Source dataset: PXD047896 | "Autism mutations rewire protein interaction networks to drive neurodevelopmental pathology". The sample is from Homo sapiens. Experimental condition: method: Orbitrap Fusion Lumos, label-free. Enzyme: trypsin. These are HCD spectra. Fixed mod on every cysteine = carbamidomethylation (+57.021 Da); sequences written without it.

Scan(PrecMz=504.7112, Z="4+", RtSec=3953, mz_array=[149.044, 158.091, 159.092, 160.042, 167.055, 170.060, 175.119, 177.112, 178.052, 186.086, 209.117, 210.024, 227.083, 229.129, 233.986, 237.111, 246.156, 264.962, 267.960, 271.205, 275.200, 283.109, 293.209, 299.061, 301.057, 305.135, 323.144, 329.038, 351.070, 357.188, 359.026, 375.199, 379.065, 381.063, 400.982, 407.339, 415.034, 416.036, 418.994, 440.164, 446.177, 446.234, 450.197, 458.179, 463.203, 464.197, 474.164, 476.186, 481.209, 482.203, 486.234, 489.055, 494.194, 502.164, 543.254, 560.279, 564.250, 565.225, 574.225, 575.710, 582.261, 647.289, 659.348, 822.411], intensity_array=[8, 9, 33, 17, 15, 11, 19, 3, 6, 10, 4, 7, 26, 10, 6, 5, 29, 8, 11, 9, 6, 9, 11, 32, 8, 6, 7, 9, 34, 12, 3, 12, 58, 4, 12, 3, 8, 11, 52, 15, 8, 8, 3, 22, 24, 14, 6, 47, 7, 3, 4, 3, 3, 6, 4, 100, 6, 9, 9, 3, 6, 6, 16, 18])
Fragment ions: none
Assignment: unidentified
Neutral mass: 2014.816 Da